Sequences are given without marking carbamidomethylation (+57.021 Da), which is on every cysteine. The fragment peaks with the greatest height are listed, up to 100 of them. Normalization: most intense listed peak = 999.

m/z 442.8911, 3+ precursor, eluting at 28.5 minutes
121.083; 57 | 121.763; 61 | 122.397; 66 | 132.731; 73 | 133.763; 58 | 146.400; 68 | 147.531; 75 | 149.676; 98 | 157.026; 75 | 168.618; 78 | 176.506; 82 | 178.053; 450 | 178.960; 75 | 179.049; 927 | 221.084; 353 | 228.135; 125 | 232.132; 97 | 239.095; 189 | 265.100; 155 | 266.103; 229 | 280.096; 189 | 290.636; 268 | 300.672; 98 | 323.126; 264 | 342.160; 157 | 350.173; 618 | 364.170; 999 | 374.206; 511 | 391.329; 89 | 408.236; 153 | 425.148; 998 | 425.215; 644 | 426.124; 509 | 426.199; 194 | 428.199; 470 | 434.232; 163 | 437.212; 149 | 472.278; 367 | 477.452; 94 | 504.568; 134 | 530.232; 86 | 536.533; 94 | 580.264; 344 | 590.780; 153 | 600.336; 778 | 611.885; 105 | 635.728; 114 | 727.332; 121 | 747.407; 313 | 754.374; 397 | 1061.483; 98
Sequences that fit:
- AHGGAWFQDPLK - 55%
- anything else - 45%
Identified fragments: 290.636: b6^2+; 300.672: y5^2+; 364.170: b7^2+; 374.206: y6^2+; 428.199: b8^2+; 437.212: prec-NH3^3+; 472.278: y4; 580.264: b6; 590.780: b11^2+; 600.336: y5; 727.332: b7; 747.407: y6

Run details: Sample origin: Staphylococcus aureus. Recorded for this sample: strain: USA300 JE2; material: cells; medium: tryptic soy agar with 100 mM MgCl2; time: 24 h growth; extract: streptavidin enrichment of probe-labelled proteins. Proteolysis was carried out with trypsin. Instrument: LTQ Orbitrap (fragmentation by CID).